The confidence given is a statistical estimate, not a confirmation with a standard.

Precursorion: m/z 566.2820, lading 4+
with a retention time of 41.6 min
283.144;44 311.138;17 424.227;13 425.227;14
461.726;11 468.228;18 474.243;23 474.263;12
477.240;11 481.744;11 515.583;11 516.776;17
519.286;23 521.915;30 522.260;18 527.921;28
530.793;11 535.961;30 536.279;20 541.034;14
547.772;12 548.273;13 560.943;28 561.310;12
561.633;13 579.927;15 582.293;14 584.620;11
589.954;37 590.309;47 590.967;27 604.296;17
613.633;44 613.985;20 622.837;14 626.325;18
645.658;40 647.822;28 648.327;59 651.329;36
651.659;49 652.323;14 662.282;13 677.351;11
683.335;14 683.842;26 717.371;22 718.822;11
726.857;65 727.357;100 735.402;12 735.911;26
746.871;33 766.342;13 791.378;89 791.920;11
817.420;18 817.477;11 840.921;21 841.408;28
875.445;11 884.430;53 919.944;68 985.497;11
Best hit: FYLASVESADFKNAAEESRK, probability 99%
Share of listed intensity explained: 55%; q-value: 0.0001; Neutral mass: 2261.099 Da
Annotated peaks: 727.357 [y13++ 13C], 791.378 [y14++], 919.944 [y17++], 726.857 [y13++], 648.327 [y5+], 884.430 [y16++], 651.659 [y18+++ 13C], 590.309 [y10++], 613.633 [y17+++], 283.144 [a2+], 589.954 [y16+++], 651.329 [y18+++], 560.943 [y15+++], 527.921 [y14+++], 647.822 [y11++], 519.286 [y4+], 840.921 [y15++], 311.138 [b2+], 516.776 [y9++], 582.293 [b5+], 683.335 [y12++], 424.227 [b3+]

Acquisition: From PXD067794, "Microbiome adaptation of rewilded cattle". Origin (species): Bos taurus. Digest: trypsin. Spectra from timsTOF Pro.